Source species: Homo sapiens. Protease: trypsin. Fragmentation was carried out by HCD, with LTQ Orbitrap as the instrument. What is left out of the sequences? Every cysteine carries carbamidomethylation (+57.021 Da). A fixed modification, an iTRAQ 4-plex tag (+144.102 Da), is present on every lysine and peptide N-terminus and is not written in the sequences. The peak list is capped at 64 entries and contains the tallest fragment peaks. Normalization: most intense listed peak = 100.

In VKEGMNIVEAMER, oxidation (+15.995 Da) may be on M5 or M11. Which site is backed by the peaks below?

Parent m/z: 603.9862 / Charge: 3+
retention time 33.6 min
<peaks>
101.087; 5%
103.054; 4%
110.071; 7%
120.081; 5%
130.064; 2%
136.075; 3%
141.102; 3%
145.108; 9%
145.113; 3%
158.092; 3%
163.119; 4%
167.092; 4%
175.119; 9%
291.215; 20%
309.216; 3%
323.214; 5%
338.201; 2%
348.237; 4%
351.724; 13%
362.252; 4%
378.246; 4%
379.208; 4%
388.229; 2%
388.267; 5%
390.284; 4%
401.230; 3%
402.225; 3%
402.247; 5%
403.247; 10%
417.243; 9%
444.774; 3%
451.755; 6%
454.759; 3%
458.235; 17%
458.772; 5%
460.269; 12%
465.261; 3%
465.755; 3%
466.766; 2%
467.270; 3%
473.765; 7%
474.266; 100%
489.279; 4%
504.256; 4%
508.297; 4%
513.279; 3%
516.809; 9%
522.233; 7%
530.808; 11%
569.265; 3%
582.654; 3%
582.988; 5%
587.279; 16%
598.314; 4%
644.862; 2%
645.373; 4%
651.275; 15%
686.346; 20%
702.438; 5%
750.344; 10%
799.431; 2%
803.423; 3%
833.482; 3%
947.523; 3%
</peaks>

On the basis of b6²⁺ at 474.266, b7²⁺ at 530.808 and y5 at 651.275, the site that fits is M11, not M5. The peptide is VKEGMNIVEAM[Oxidation]ER, with the modification on M11.

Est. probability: 0.99
Peak assignments: 145.108: intact tag, 158.092: y1-NH3, 175.119: y1, 323.214: b3²⁺, 351.724: b4²⁺, 402.247: internal KE, 417.243: b5²⁺, 458.235: y4-CH4SO, 465.261: b6-H2O²⁺, 465.755: b6-NH3²⁺, 474.266: b6²⁺, 522.233: y4, 530.808: b7²⁺, 582.654: p-CH4SO³⁺, 582.988: p-CH4SO³⁺ M+1, 587.279: y5-CH4SO, 598.314: p-NH3³⁺, 644.862: b9²⁺, 651.275: y5, 686.346: y6-CH4SO, 702.438: b4, 750.344: y6, 799.431: y7-CH4SO, 833.482: b5, 947.523: b6